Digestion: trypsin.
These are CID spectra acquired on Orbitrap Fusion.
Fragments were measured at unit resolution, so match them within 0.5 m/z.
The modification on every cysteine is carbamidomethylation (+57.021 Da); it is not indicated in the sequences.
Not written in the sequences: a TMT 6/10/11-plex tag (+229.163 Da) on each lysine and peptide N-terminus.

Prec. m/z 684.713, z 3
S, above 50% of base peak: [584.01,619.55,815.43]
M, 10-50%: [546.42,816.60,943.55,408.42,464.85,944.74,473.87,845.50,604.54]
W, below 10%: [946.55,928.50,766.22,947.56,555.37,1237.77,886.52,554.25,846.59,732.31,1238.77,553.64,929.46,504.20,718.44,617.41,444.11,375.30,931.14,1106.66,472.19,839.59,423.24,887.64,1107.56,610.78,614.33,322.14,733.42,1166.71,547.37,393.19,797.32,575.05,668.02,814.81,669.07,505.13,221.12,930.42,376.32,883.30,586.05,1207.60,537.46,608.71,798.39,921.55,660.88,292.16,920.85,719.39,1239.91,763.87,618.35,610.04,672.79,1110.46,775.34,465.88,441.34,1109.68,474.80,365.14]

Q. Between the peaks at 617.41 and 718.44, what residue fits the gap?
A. The gap amounts to 101.03; the matching residue is threonine (T) at residue mass 101.05.

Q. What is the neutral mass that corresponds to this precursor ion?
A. Subtract 1.00728 from the m/z and multiply the result by 3: 2051.117 Da.

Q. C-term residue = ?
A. Arginine, written R.

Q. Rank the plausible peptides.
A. IEPYITYGAPTLESIR (99%)

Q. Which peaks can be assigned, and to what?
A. 375.30 (y3+); 504.20 (y4+); 617.41 (y5+); 718.44 (y6+); 815.43 (y7+); 408.42 (y7++); 886.52 (y8+); 943.55 (y9+); 1106.66 (y10+); 1207.60 (y11+); 604.54 (y11++); 732.31 (b4+); 845.50 (b5+); 946.55 (b6+); 473.87 (b6++); 1166.71 (b8+); 584.01 (b8++); 1237.77 (b9+); 619.55 (b9++); 668.02 (b10++); 839.59 (b13++); 928.50 (b6-H2O+); 766.22 (b12-H2O++); 505.13 (y4+ iso1); 618.35 (y5+ iso1); 719.39 (y6+ iso1); 816.60 (y7+ iso1); 846.59 (b5+ iso1); 887.64 (y8+ iso1); 929.46 (b6-H2O+ iso1); 944.74 (y9+ iso1); 947.56 (b6+ iso1); 1107.56 (y10+ iso1); 1238.77 (b9+ iso1)